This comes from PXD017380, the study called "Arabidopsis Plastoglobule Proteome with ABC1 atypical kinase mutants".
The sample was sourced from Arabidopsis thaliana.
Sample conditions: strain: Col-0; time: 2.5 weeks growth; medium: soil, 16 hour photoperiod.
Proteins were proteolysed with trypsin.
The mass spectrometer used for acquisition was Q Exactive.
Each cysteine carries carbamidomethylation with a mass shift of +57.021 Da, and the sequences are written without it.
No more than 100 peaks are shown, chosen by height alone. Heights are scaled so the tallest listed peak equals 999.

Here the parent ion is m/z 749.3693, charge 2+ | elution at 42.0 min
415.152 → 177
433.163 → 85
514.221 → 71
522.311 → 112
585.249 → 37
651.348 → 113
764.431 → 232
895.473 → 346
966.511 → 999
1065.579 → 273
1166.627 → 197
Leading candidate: SDETVAMIEAYLR (confident, 99%)
Explained intensity: 96%
Bond coverage: 6 of 12
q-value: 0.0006
Order not shown by the fragments: S1-E3, E9-R13
Peak annotations:
  415.152 b4-H2O
  433.163 b4
  514.221 b5-H2O
  585.249 b6-H2O
  651.348 y5
  764.431 y6
  895.473 y7
  966.511 y8
  1065.579 y9
  1166.627 y10